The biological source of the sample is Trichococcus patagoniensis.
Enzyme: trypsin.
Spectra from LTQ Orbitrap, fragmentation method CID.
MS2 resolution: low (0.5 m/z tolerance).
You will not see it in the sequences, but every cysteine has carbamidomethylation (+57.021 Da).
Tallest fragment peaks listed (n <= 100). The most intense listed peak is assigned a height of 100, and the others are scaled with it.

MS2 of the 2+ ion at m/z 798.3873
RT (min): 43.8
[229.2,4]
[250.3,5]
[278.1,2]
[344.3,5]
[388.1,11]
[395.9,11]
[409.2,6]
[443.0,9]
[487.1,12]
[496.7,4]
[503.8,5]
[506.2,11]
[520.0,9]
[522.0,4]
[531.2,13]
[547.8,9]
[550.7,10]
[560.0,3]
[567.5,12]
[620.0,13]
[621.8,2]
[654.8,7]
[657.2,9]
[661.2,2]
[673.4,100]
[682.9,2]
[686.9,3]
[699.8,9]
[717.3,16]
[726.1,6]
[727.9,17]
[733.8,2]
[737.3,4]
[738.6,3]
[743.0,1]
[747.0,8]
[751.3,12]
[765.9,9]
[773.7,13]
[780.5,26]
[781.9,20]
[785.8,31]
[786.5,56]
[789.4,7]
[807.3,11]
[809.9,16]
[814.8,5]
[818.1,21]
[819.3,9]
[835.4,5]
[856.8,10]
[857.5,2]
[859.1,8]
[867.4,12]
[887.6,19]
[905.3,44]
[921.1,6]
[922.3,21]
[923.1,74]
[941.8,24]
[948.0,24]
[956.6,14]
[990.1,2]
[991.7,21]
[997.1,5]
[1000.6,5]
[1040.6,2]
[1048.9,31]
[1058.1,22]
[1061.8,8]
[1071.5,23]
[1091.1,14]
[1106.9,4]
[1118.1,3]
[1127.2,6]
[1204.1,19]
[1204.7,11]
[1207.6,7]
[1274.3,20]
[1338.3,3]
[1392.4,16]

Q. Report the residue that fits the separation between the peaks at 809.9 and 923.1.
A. Observed 113.2, residue mass 113.1, matched to leucine or isoleucine (L/I).

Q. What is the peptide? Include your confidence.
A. DM(+15.99)DFDGLIPALSTGK (prob. 99%)

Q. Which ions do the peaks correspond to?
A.
y5-H2O	487.1
y7	673.4
y8	786.5
b7	809.9
b8-H2O	905.3
b8	923.1
y10	956.6
y11	1071.5
b10	1091.1
b13	1392.4

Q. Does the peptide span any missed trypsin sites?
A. It has none.

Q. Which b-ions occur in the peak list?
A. b7, b8, b10 and b13.

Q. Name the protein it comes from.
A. Amino acid ABC transporter substrate-binding protein (PAAT family) (C8U37_11459, A0A2T5IHJ0), residues 98 to 112.

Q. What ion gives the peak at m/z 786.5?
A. m/z 786.5 is due to y8, that is, the last 8 residues (IPALSTGK), charge 1+.